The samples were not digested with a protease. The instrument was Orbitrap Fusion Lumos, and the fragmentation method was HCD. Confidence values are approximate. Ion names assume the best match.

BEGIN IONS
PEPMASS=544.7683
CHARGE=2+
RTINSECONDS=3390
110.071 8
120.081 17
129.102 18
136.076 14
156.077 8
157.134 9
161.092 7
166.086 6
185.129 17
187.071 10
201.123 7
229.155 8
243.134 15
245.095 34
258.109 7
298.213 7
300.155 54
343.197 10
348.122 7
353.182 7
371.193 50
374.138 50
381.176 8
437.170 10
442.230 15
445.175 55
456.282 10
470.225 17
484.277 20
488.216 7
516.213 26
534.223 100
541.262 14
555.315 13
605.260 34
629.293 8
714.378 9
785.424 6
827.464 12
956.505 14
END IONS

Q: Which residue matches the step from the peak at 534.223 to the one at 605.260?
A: Spacing 71.037 -> alanine (A), residue mass 71.037.

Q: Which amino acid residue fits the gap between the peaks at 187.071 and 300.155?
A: Delta = 113.084; match: leucine or isoleucine (L/I) (residue mass 113.084).

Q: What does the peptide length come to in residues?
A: Residues: 11.

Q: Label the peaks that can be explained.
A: {"IA-CO internal": 157.134, "y2": 161.092, "IA internal": 185.129, "b2": 187.071, "PM[Oxidation] internal": 245.095, "IAL internal": 298.213, "b3": 300.155, "a4": 343.197, "M[Oxidation]EA internal": 348.122, "b4-H2O": 353.182, "b4": 371.193, "PM[Oxidation]E internal": 374.138, "y4": 437.170, "APM[Oxidation]E internal": 445.175, "a5": 456.282, "y5-CH4SO": 470.225, "b5": 484.277, "y5-H2O": 516.213, "y5": 534.223, "y6-CH4SO": 541.262, "b6": 555.315, "y6": 605.260}

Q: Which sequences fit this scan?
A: ADIALAPM[Oxidation]EAA
Probability correct: 99%

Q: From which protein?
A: Solute carrier family 25 member 3 (SLC25A3, Q00325), residues 176 to 186.

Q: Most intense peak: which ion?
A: Peak m/z 534.223 -> y5: the last 5 residues (PMEAA), charge 1+.

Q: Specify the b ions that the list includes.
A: b2, b3, b4, b5 and b6.